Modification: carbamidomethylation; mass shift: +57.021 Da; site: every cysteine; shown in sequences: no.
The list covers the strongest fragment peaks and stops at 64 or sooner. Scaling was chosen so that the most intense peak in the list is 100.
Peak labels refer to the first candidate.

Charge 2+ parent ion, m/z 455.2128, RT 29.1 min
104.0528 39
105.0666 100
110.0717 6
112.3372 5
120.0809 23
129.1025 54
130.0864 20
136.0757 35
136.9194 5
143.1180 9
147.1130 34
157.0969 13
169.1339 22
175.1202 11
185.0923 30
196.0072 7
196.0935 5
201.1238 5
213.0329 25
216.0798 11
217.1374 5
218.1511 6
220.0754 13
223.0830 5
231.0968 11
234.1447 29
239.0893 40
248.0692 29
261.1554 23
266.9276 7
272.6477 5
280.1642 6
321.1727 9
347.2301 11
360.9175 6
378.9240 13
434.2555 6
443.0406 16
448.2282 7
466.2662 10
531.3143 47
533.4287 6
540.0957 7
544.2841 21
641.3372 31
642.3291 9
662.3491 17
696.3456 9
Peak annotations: 147.11 y1, 234.14 y2, 347.23 y3, 434.26 y4, 531.31 y5, 662.35 y6, 248.07 b2, 129.10 y1-H2O, 130.09 y1-NH3, 220.08 a2, 104.05 imm(M)
Top candidate: SCMPSISK
Probability: 0.99
Modifications: only the fixed ones | Calculated monoisotopic mass: 908.4096 Da | Precursor mass error: +1.6 ppm | Cleavages seen: 6 of 7

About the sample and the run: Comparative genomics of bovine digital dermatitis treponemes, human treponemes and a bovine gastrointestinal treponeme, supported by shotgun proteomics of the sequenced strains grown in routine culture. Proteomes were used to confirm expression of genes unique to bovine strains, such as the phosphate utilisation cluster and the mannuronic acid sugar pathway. The sample: material: cell pellet. Proteins were proteolysed with trypsin. Instrument = Q Exactive.